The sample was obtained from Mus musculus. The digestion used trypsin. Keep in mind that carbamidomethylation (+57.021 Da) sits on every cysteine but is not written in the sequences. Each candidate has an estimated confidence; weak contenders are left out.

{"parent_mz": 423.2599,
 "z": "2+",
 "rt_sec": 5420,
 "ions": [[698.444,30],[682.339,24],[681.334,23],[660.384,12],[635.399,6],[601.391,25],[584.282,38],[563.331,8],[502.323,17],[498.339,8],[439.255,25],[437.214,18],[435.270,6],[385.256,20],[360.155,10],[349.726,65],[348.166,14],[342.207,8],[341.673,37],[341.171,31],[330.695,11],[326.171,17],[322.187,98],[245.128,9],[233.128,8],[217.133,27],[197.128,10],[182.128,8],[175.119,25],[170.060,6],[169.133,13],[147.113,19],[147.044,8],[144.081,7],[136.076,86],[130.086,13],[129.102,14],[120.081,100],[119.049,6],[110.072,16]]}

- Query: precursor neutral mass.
  Multiplying (m/z − 1.00728) by 2 gives a neutral mass of 844.505 Da.

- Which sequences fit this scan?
  1) FPVELIK, probability 95%

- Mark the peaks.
  immonium F 120.081
y1-H2O 129.102
y1-NH3 130.086
y1 147.113
a2 217.133
b2 245.128
internal PVE 326.171
y6++ 349.726
internal PVEL 439.255
y4 502.323
y5 601.391
y6 698.444

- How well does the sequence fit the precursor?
  From the calculated m/z, 423.2602, an error of -0.7 ppm follows.

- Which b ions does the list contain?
  b2.

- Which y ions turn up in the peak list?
  y1, y4, y5 and y6.